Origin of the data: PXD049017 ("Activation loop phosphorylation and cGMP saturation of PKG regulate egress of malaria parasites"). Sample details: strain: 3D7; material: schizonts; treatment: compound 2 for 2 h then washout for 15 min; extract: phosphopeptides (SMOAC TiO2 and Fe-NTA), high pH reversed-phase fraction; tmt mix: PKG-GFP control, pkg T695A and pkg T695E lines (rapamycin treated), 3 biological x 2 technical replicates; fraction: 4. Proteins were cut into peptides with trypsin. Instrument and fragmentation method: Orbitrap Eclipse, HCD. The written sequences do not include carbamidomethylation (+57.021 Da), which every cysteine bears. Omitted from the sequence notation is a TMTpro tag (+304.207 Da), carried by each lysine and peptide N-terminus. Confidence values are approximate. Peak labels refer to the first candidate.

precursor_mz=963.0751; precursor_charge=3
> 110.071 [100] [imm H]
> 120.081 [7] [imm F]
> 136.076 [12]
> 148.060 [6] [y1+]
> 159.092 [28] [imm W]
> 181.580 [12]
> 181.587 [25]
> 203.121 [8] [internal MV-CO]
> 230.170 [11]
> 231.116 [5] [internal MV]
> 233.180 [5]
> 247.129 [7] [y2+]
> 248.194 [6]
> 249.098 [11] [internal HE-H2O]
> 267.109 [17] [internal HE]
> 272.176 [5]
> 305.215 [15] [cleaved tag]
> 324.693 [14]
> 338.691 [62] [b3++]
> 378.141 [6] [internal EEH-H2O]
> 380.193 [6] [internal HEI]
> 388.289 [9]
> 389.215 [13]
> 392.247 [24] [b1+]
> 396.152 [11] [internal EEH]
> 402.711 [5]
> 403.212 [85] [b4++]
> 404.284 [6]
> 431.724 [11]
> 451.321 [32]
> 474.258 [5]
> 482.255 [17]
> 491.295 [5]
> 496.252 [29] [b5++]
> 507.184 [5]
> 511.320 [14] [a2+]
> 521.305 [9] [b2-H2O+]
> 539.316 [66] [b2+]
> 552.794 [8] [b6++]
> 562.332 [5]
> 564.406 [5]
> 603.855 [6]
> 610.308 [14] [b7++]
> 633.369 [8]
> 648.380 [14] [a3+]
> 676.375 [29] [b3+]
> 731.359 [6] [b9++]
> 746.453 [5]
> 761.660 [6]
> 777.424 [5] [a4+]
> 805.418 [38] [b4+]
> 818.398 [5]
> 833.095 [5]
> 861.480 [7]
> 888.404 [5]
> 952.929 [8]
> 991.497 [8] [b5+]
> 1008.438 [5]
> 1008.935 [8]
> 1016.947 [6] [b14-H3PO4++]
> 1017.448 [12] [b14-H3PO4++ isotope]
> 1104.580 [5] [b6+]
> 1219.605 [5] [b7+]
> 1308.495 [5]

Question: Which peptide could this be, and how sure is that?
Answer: SFHEWIDNQS[Phospho]EDEEHEIMVE, almost certain